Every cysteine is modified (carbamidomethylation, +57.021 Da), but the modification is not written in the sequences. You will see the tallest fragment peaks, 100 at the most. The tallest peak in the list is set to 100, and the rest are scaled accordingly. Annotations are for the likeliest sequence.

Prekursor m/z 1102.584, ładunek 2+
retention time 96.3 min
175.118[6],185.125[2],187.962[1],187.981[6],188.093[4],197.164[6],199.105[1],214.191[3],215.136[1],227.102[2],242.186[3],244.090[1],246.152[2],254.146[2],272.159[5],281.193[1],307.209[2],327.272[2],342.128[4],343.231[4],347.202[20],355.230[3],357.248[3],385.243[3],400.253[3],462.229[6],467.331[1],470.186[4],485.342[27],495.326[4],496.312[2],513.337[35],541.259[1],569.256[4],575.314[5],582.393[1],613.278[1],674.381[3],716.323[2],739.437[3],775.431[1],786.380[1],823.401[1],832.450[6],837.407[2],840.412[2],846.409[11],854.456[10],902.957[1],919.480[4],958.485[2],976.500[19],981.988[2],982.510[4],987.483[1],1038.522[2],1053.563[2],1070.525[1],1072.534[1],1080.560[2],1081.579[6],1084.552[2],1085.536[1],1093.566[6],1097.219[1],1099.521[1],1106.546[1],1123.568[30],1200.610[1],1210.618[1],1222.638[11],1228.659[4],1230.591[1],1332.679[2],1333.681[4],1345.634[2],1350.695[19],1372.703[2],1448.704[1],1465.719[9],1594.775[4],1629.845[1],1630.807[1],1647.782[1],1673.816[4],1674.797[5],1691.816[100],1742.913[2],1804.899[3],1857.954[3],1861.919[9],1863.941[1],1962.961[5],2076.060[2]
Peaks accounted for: y1 (175.118), y2 (246.152), y3 (347.202), y4 (462.229), y5 (575.314), y6 (674.381), y7 (775.431), y8 (832.450), y9 (919.480), y10 (976.500), y11 (1123.568), y12 (1222.638), y13 (1350.695), y14 (1465.719), y15 (1594.775), y16 (1691.816), y16(2+) (846.409), y17 (1804.899), y17(2+) (902.957), y18 (1861.919), y19 (1962.961), y19(2+) (981.988), y20 (2076.060), y20(2+) (1038.522), b2 (242.186), b3 (343.231), b4 (400.253), b5 (513.337), b7 (739.437), b8 (854.456), b9 (982.510), b10 (1081.579), b11 (1228.659), b13 (1372.703), b16 (1629.845), b17 (1742.913), b18 (1857.954), y10-18 (958.485), y11-17 (1106.546), y13-18 (1332.679), y13-17 (1333.681), y14-17 (1448.704), y16-18 (1673.816), y16-17 (1674.797), y16-18(2+) (837.407), b5-18 (495.326), b5-17 (496.312), a2 (214.191), a5 (485.342), p-18(2+) (1093.566), int(PE-28) (199.105), int(IT) (215.136), int(PE) (227.102), int(N[Deamidated]Q) (244.090), int(ITG-18) (254.146), int(ITG) (272.159), int(PEN[Deamidated]) (342.128), int(ITGL) (385.243), int(PEN[Deamidated]Q) (470.186), int(PEN[Deamidated]QV) (569.256), int(PEN[Deamidated]QVF) (716.323)
Ranked matches:
1) KITGLPEN[Deamidated]QVFGSGTVLDTAR (confident)
Elemental formula: C96H158N26O33
Bonds covered: 20 of 20
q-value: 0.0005
Observed mass: 2203.153 Da
Order not fixed by the main ion series: none

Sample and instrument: The sample: organism: Homo sapiens; material: dental calculus (archaeological). The digesting enzyme was trypsin. Precursors were fragmented using HCD; instrument: Q Exactive Plus.